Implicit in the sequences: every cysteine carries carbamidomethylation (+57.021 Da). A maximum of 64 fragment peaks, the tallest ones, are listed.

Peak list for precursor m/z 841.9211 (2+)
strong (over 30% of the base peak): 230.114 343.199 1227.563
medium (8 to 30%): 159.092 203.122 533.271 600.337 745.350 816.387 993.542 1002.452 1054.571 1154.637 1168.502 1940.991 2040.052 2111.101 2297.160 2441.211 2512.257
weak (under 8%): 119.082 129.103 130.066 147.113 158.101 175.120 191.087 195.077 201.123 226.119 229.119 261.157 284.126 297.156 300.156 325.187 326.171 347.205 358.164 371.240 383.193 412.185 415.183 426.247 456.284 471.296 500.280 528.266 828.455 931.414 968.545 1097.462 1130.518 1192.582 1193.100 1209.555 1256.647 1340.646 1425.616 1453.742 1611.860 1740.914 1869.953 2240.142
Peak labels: y1 (175.120) | internal PQ (226.119) | b2 (230.114) | internal DAP (284.126) | internal PQA (297.156) | b3-H2O (325.187) | b3-NH3 (326.171) | b3 (343.199) | y3 (347.205) | internal PQAD (412.185) | b4 (456.284) | y5 (533.271) | y7 (745.350) | y8 (816.387) | y9 (931.414) | y10 (1002.452) | y11 (1130.518) | y12-H2O (1209.555) | y12 (1227.563) | y13 (1340.646) | y14 (1453.742)
Best candidate: TQLLPQADAPDADATR [99%]
Mass error: +0.3 ppm
Cleavages seen: 11 of 15
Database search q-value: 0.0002
Protein: Uncharacterized protein (SRIMR7_09950, A0ABY3YWQ1)
Residues: 137-152
Species: Streptomyces rimosus
Observed mass: 1681.828 Da

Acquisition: The origin of the sample is Streptomyces rimosus subsp. rimosus. Recorded for this sample: material: cells. Enzymatic digestion was performed using trypsin. Run on Q Exactive HF. The peak lists were processed by MaxQuant, which moves fragments of known charge to their 1+ m/z.